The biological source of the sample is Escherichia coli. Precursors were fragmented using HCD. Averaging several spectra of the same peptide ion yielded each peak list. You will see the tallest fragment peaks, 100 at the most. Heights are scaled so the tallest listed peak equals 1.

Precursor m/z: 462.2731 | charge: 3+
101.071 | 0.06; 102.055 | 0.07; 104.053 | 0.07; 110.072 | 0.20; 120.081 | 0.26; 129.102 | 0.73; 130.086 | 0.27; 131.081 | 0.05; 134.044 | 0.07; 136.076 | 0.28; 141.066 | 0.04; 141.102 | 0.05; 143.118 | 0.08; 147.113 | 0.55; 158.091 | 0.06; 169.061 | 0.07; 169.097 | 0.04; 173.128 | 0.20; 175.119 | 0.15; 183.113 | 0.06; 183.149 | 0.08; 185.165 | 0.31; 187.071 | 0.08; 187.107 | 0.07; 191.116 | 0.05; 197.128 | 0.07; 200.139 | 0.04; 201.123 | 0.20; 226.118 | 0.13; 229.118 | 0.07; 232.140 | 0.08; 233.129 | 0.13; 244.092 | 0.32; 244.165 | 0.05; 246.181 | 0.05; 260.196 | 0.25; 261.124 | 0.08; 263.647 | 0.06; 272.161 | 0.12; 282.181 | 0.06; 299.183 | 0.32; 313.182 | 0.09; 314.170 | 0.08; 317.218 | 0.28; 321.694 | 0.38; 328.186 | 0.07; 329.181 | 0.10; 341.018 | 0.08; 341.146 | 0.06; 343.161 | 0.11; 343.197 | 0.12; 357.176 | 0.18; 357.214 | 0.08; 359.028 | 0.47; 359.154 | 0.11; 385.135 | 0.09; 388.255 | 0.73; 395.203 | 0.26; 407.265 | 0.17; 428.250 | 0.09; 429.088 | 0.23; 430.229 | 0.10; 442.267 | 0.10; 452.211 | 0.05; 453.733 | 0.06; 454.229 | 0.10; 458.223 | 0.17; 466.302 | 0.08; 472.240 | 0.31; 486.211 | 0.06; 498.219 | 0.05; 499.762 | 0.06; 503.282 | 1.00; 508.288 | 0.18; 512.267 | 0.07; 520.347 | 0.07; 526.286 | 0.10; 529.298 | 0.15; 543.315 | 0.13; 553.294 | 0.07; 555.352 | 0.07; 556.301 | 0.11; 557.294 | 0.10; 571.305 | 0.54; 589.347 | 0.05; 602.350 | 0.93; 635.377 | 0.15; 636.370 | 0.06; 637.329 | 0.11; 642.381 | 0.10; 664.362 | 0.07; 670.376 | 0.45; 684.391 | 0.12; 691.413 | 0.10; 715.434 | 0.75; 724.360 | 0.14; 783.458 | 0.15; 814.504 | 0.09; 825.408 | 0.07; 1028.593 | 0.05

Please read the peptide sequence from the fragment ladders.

The precursor ion (m/z 462.2731, charge 3+) has a neutral mass of 1383.797 Da.

In the y series, reading runs from the C-terminus and begins at water plus a proton (19.018):
y1 147.113: +128.095 = K
y2 260.196: +113.083 = L/I
y3 317.218: +57.022 = G
y4 388.255: +71.037 = A
y5 503.282: +115.027 = D
y6 602.350: +99.068 = V
y7 715.434: +113.084 = L/I
y8 814.504: +99.070 = V
y10 1028.593: +214.089 = a mass that would fit D + V
From the last y ion to the whole peptide (MH+): 356.21 = an unassigned stretch

b-ion series, N-terminus onward, starting at 1.007 (a proton):
b2 229.118: +228.111 = a mass that would fit D + L/I, or E + V, or M + P
b3 357.214: +128.096 = K
b4 472.240: +115.026 = D
b5 571.305: +99.065 = V
b6 670.376: +99.071 = V
b7 783.458: +113.082 = L/I

Result: [gap 228.111]KDVVLVDAGLK, incomplete where a mass is shown. Read L as L or I.

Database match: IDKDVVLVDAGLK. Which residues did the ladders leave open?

ID weighs 228.111, for the gap of 228.111.
Total: 1383.797 Da calculated, 1383.797 Da from the precursor.

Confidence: very high
Peak labels: y1 at 147.113, y2 at 260.196, y3 at 317.218, y4 at 388.255, y5 at 503.282, y6 at 602.350, y7 at 715.434, y8 at 814.504, y10 at 1028.593, b2 at 229.118, b3 at 357.214, b4 at 472.240, b5 at 571.305, b6 at 670.376, b7 at 783.458, y1-H2O at 129.102, y1-NH3 at 130.086, b4-H2O at 454.229, b5-H2O at 553.294, b10-NH3^2 at 526.286, a2 at 201.123, a5 at 543.315, a6 at 642.381, int(DA) at 187.071, int(DAG) at 244.092, int(DVV) at 314.170, int(LVD) at 328.186, int(VDAG) at 343.161, int(KDV) at 343.197, int(DAGL) at 357.176, int(DKD) at 359.154, int(KDVV) at 442.267, int(DKDV) at 458.223